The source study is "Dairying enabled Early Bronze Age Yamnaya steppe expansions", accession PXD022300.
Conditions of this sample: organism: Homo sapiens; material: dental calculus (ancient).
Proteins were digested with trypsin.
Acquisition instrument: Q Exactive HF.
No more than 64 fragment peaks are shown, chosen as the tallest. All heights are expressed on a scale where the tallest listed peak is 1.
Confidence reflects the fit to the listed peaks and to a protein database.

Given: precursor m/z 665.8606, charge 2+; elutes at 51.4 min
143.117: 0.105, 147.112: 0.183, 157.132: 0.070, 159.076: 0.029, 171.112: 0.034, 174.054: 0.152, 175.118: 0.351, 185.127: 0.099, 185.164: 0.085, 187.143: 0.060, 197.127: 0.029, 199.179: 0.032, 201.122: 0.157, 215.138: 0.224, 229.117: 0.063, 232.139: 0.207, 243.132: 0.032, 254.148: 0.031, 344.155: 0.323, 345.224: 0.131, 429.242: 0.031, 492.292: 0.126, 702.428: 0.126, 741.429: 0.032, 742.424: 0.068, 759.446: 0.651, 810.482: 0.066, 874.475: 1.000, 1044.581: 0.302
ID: ASQGIDGPLFIGR, very strong, 99%
Chemical formula: C59H95N17O18 | Calculated monoisotopic mass: 1329.7041 Da | Cleavages seen: 10 of 12 | Measured neutral mass: 1329.707 Da | Residues the ladder does not order: A1-S2, P8-L9
Ions assigned:
143.117: 0.105 <GI-CO internal>, 147.112: 0.183 <unassigned>, 157.132: 0.070 <unassigned>, 159.076: 0.029 <b2>, 171.112: 0.034 <GI internal>, 174.054: 0.152 <unassigned>, 175.118: 0.351 <y1>, 185.127: 0.099 <unassigned>, 185.164: 0.085 <unassigned>, 187.143: 0.060 <unassigned>, 197.127: 0.029 <unassigned>, 199.179: 0.032 <unassigned>, 201.122: 0.157 <ID-CO internal>, 215.138: 0.224 <unassigned>, 229.117: 0.063 <ID internal>, 232.139: 0.207 <y2>, 243.132: 0.032 <unassigned>, 254.148: 0.031 <unassigned>, 344.155: 0.323 <b4>, 345.224: 0.131 <y3>, 429.242: 0.031 <unassigned>, 492.292: 0.126 <y4>, 702.428: 0.126 <y6>, 741.429: 0.032 <unassigned>, 742.424: 0.068 <y7-NH3>, 759.446: 0.651 <y7>, 810.482: 0.066 <unassigned>, 874.475: 1.000 <y8>, 1044.581: 0.302 <y10>